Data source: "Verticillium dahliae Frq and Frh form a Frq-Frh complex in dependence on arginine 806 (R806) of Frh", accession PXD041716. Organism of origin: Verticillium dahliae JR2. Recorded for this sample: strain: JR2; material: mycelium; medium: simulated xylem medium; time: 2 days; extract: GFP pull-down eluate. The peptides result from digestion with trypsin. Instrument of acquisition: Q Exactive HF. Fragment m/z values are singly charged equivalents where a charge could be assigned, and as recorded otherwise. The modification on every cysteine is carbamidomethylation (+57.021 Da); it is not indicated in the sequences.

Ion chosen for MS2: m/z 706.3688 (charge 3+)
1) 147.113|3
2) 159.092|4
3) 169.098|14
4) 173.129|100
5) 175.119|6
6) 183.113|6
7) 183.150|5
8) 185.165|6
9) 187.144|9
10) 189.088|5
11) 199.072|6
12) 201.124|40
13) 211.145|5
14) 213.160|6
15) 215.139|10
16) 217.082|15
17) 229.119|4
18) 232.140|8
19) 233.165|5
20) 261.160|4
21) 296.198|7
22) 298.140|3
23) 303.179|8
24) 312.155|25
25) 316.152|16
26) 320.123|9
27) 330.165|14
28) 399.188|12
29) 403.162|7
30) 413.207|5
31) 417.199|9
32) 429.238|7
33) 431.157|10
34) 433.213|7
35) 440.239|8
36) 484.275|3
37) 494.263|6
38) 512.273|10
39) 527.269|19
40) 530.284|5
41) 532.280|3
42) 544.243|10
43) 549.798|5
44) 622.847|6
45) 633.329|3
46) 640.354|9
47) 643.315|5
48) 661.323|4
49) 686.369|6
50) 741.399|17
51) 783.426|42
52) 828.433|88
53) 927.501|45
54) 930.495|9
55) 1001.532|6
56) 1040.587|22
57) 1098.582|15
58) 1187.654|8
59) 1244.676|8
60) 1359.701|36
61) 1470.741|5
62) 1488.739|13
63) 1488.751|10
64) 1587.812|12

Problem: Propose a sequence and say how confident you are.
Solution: TVDTLVEN[+0.9840]GFLVSTLSHAGR
Posterior probability: 99%

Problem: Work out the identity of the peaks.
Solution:
a2 173.129
y1 175.119
b2-H2O 183.113
internal-LV-CO 185.165
internal-TL-CO 187.144
internal-ST 189.088
internal-DT-H2O 199.072
b2 201.124
internal-LV 213.160
internal-TL 215.139
internal-DT 217.082
internal-VE 229.119
y2 232.140
internal-FL-CO 233.165
internal-FL 261.160
b3-H2O 298.140
y3 303.179
internal-DTL-H2O 312.155
b3 316.152
internal-N[+0.9840]GF 320.123
internal-DTL 330.165
b4-H2O 399.188
b4 417.199
internal-VDTL 429.238
y4 440.239
b5-H2O 512.273
y5 527.269
b5 530.284
y12++ 622.847
y6 640.354
y7 741.399
y8 828.433
y9 927.501
y10 1040.587
y11 1187.654
y12 1244.676
y13 1359.701
y14-H2O 1470.741
y14 1488.739
y15 1587.812